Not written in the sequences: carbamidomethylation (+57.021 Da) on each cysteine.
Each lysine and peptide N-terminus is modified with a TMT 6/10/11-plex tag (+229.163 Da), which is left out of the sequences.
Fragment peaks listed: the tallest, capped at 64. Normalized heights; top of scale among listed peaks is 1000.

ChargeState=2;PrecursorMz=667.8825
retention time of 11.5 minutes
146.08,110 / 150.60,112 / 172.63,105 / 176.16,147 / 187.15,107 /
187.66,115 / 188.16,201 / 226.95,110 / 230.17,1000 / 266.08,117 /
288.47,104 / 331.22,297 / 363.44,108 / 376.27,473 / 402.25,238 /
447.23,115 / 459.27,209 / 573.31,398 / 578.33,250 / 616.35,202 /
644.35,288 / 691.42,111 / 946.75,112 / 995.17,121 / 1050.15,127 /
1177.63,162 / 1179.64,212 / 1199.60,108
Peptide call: TAGNALSDK, almost certain
Mods: only the fixed ones | Monoisotopic mass: 1333.7607 Da | Mass error: -7.7 ppm | Backbone bonds with an ion: 7 of 8 | Measured neutral mass: 1333.750 Da
Fragment assignments: cleaved tag 230.17, b1 331.22, y1 376.27, b2 402.25, b3 459.27, b4 573.31, y3 578.33, a5 616.35, b5 644.35, y4 691.42

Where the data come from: Protein digestion was performed with trypsin. The data were collected using HCD fragmentation.